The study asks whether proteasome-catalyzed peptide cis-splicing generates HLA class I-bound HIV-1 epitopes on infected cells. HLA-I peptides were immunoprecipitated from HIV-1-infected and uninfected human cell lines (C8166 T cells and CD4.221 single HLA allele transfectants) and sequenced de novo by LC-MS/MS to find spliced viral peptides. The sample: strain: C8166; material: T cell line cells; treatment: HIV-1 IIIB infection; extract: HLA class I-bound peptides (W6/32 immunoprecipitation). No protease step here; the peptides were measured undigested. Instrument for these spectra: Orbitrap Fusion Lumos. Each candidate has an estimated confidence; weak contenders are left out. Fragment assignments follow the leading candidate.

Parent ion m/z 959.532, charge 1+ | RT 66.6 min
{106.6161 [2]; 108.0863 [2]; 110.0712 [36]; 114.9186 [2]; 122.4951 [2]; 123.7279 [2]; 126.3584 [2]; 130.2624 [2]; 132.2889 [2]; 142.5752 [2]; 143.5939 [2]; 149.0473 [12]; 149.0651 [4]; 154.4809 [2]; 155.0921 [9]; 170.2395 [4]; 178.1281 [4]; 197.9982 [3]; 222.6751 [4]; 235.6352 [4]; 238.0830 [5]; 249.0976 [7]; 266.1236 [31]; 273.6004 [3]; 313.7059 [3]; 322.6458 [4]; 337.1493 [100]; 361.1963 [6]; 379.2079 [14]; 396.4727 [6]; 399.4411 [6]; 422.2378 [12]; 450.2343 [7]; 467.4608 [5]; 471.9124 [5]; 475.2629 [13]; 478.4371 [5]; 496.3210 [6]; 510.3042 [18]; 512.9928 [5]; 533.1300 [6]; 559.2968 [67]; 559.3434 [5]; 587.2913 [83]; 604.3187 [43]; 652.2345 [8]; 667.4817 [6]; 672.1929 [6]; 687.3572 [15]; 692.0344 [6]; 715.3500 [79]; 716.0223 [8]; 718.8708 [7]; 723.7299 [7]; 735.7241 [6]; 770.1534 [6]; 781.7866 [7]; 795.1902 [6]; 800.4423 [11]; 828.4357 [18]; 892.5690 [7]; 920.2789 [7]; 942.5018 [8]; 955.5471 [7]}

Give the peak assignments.
  510.3042 y4+
  337.1493 b3+ +[-17.0265]-QPQ
  450.2343 b4+ +L
  587.2913 b5+ +H
  715.3500 b6+ +Q
  828.4357 b7+ +L
  422.2378 a4+
  559.2968 a5+
  687.3572 a6+
  800.4423 a7+
  942.5018 precursor-NH3+
  266.1236 HQ internal
  379.2079 QLH internal
  604.3187 PQLHQ internal
  110.0712 H immonium

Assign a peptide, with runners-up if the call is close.
[-17.0265]-QPQLHQLL, almost certain

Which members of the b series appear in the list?
b3, b4, b5, b6 and b7.